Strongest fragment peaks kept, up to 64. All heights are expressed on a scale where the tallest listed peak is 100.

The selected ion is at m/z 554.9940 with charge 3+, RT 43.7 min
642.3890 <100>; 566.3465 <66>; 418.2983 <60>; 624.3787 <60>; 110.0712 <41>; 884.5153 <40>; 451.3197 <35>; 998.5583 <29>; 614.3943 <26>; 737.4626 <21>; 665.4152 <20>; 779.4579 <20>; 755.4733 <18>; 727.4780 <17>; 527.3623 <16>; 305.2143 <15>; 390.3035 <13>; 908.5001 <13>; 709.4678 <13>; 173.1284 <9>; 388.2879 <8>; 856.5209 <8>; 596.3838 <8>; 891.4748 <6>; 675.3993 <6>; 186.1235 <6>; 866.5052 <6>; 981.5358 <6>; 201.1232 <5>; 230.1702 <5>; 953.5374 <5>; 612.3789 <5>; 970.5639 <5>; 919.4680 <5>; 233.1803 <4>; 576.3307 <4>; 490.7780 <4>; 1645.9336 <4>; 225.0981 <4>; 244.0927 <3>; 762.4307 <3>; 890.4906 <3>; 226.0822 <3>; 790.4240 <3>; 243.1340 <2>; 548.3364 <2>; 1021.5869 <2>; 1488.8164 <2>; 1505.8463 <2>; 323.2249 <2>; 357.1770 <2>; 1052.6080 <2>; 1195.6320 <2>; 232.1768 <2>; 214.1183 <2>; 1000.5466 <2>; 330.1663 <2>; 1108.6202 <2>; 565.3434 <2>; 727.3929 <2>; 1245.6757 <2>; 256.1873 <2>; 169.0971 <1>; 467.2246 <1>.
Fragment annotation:
451.3197 → y1
566.3465 → y2
665.4152 → y3
779.4579 → y4
908.5001 → y5
1021.5869 → y6
1108.6202 → y7
1245.6757 → y8
418.2983 → b1
642.3890 → b3
755.4733 → b4
884.5153 → b5
998.5583 → b6
548.3364 → y2-H2O
762.4307 → y4-NH3
890.4906 → y5-H2O
891.4748 → y5-NH3
624.3787 → b3-H2O
737.4626 → b4-H2O
866.5052 → b5-H2O
981.5358 → b6-NH3
490.7780 → b6-H2O²⁺
1195.6320 → b8-NH3
390.3035 → a1
527.3623 → a2
614.3943 → a3
727.4780 → a4
856.5209 → a5
970.5639 → a6
173.1284 → internal-SL-CO
186.1235 → internal-NV-CO
201.1232 → internal-SL
214.1183 → internal-NV
225.0981 → internal-HS
226.0822 → internal-EN-H2O
243.1340 → internal-LE
244.0927 → internal-EN
330.1663 → internal-SLE
357.1770 → internal-LEN
467.2246 → internal-HSLE
110.0712 → imm H
305.2143 → intact tag
Hits: {"[TMTpro]-IHSLENVDK[TMTpro]": 0.99}
Modifications: a TMTpro tag on the N-terminus and a TMTpro tag on K9
Molecular formula: C61[13C]14H125N15[15N]4O22
Calculated mass: 1661.9598 Da
Share of listed intensity explained: 89%
Bonds covered: 8 of 8
Taxon: Rattus norvegicus
Measured neutral mass: 1661.960 Da
Stretches of unproven order: none

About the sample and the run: The sample originates from Rattus norvegicus. Sample details: material: hippocampus; time: aged (70 weeks old at start); tmt mix: ethanol gavage and water gavage rats; fraction: 2. The digestion used trypsin. Instrument | Q Exactive HF.